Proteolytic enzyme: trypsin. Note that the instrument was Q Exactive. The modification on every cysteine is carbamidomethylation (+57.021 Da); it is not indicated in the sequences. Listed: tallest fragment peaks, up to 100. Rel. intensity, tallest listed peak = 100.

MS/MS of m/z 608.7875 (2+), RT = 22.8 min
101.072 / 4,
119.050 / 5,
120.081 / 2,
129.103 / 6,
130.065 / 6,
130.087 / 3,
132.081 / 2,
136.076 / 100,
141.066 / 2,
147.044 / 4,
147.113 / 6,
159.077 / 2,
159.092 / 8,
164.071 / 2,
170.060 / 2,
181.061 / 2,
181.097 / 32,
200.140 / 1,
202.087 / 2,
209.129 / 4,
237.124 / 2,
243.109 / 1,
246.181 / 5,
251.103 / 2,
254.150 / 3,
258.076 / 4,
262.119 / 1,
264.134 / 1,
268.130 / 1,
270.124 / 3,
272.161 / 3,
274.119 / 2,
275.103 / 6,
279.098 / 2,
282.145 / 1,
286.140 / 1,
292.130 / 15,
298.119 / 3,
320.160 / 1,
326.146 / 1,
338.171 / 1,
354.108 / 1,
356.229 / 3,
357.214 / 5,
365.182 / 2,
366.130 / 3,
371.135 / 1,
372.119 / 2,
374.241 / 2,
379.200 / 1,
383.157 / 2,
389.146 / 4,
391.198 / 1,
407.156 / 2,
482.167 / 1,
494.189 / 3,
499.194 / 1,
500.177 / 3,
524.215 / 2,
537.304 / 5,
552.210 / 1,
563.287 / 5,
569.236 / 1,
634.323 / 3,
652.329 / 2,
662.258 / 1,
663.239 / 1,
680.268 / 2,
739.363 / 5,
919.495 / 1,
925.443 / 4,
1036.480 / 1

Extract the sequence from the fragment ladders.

The neutral mass is 1215.560 Da for the 2+ precursor at m/z 608.7875.

y-ion series, C-terminus onward, starting at 19.018 (water plus a proton):
y1 147.113: +128.095 = K
y2 246.181: +99.068 = V
y3 374.241: +128.060 = Q
y4 537.304: +163.063 = Y
y5 652.329: +115.025 = D
y6 739.363: +87.034 = S
y7 925.443: +186.080 = W
Last y ion to whole peptide (MH+): 291.12 = a gap that could be Q + Y

In the b series, reading runs from the N-terminus and begins at a proton (1.007):
b2 292.130: +291.123 = a gap that could be Q + Y
b ion 680.268: +388.138 = a gap, left open

These singly charged ions give only part of the sequence: [gap 291.123]WSDYQVK.

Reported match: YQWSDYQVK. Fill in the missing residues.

291.123 = YQ (calculated 291.122)
Calculated mass 1215.556 Da; observed 1215.560 Da.

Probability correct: 99%
Assigned peaks: 101.072 [imm Q] | 129.103 [y1-H2O] | 130.087 [y1-NH3] | 136.076 [imm Y] | 147.113 [y1] | 159.092 [imm W] | 246.181 [y2] | 251.103 [int(DY-CO)] | 264.134 [a2] | 274.119 [b2-H2O] | 275.103 [b2-NH3] | 279.098 [int(DY)] | 292.130 [b2] | 356.229 [y3-H2O] | 357.214 [y3-NH3] | 366.130 [int(SDY)] | 371.135 [int(WSD-H2O)] | 374.241 [y3] | 389.146 [int(WSD)] | 391.198 [int(YQV)] | 407.156 [int(DYQ)] | 494.189 [int(SDYQ)] | 537.304 [y4] | 552.210 [int(WSDY)] | 634.323 [y5-H2O] | 652.329 [y5] | 662.258 [b5-H2O] | 663.239 [b5-NH3] | 680.268 [b5] | 739.363 [y6] | 925.443 [y7] | 1036.480 [y8-NH3]